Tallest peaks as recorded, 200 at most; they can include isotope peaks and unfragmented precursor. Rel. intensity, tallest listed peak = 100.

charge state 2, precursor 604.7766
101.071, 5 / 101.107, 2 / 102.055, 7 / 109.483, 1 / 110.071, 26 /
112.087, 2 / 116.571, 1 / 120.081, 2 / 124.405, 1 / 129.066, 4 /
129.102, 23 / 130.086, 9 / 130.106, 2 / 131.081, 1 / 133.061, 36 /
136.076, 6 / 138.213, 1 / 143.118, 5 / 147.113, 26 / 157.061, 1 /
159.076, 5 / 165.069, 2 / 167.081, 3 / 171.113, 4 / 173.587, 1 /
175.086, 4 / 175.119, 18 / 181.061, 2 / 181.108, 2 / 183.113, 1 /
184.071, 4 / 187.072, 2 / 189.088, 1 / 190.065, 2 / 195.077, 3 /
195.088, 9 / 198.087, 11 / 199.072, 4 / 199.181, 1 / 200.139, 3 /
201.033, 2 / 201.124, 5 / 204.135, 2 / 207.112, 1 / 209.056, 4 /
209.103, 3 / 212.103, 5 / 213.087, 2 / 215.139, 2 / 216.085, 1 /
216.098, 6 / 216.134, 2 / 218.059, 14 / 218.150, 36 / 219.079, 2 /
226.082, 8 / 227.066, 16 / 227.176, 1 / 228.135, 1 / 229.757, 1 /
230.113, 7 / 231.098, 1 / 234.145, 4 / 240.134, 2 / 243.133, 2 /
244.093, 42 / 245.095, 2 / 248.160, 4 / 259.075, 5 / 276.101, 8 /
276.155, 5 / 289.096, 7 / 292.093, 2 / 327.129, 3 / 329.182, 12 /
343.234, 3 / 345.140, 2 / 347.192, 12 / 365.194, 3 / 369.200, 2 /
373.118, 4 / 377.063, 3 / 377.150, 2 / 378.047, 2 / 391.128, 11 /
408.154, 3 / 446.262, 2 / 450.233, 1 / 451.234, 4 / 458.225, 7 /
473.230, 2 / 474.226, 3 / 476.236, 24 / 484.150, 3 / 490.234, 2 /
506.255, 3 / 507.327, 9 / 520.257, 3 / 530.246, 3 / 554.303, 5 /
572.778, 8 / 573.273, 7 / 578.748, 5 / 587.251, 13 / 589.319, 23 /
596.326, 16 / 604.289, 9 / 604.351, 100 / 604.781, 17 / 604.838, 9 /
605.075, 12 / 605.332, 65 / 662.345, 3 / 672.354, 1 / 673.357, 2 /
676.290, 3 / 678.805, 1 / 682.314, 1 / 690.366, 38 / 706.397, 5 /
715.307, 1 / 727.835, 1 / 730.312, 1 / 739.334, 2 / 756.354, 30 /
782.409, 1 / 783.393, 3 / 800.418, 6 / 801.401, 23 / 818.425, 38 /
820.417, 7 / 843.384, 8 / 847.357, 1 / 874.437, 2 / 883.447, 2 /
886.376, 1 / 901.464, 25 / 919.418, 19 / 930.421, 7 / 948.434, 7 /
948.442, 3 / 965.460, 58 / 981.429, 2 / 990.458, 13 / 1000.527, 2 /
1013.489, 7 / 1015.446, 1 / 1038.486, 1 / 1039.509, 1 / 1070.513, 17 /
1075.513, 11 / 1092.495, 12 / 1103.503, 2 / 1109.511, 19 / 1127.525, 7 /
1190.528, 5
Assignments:
y(1) +K: 147.113
y(2) +A: 218.150
y(3) +E: 347.192
y(4) +E: 476.236
y(5) +L: 589.319
y(6) +T: 690.366
y(7) +Q: 818.425
y(8) +M[Oxidation]: 965.460
b(2) +DQ: 244.093
b(3) +M[Oxidation]: 391.128
y(1)-H2O: 129.102
y(1)-NH3: 130.086
y(2)-H2O: 200.139
y(2)-NH3: 201.124
y(3)-H2O: 329.182
y(4)-H2O: 458.225
y(6)-H2O: 672.354
y(7)-H2O: 800.418
y(7)-NH3: 801.401
y(8)-CH4SO: 901.464
y(8)-NH3: 948.434
y(8)-H2O 2+: 474.226
y(9)-H2O: 1075.513
b(2)-H2O: 226.082
b(2)-NH3: 227.066
b(3)-CH4SO: 327.129
b(3)-H2O: 373.118
b(6)-H2O: 715.307
a(2): 216.098
precursor-CH4SO 2+: 572.778
precursor 2+: 604.781
int. QT-H2O: 212.103
int. TL: 215.139
int. QT: 230.113
int. LE: 243.133
int. QM[Oxidation]: 276.101
int. M[Oxidation]QT: 377.150
int. M[Oxidation]QTL: 490.234
imm(Q): 101.071
imm(K): 101.107
imm(E): 102.055
y(1)-H2O 13C: 130.106
b(2) 13C: 245.095
Leading candidate: DQM[Oxidation]QTLEEAK
Conf.: very strong
Molecular formula: C48H81N13O21S; Theoretical neutral mass: 1207.5391 Da; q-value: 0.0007

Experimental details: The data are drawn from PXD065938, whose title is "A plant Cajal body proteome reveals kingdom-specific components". The analysed material came from Nicotiana benthamiana. Sample conditions: material: leaf nuclear fractions and isolated Cajal bodies; extract: fluorescence-activated sorted nuclei and particles, crosslink reversed; method: label-free, Orbitrap Exploris 480, top20 HCD; pooled peak list. Proteins were cut into peptides with trypsin. The peak lists were processed by MaxQuant, which moves fragments of known charge to their 1+ m/z.